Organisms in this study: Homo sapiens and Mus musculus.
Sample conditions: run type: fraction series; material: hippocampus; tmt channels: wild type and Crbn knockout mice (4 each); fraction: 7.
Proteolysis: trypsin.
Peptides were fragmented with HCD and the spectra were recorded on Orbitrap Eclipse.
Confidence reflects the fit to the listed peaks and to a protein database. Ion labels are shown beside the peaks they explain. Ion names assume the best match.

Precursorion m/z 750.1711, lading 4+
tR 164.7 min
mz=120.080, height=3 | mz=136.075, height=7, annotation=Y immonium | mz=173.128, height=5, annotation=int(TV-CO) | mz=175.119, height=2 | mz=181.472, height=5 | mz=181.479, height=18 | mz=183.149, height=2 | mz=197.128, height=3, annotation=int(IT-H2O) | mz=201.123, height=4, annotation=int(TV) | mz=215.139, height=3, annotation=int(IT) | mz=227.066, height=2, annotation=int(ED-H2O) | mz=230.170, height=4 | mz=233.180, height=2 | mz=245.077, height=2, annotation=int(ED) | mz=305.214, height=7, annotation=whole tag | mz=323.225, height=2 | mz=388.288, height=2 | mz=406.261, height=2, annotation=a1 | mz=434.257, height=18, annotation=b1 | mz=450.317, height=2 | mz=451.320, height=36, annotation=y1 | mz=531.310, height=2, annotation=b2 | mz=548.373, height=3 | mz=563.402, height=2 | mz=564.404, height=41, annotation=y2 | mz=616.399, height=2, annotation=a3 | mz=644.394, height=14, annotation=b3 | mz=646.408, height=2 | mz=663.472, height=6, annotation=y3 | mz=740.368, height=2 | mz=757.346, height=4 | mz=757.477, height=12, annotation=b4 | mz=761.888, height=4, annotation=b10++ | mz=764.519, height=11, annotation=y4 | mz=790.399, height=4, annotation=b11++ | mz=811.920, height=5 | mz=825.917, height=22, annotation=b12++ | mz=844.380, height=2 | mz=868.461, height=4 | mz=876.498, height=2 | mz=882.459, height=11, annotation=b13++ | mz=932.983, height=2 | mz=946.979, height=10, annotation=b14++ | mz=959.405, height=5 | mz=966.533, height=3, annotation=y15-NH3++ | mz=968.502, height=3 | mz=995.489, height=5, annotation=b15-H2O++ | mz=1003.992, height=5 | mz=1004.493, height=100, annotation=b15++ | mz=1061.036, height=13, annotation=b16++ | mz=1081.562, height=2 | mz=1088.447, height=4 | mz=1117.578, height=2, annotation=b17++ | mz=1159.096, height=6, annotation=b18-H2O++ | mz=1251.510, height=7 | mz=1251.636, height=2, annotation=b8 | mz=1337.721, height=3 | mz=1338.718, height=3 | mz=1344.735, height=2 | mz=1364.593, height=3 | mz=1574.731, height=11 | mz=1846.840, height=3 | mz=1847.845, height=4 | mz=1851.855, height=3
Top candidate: [TMTpro]-EPLIYESDRDGAIEDIITVLK[TMTpro]
Certainty: 70%
Could also be: [TMTpro]-EPLIYESDRDGAIEDIITVIK[TMTpro] 30%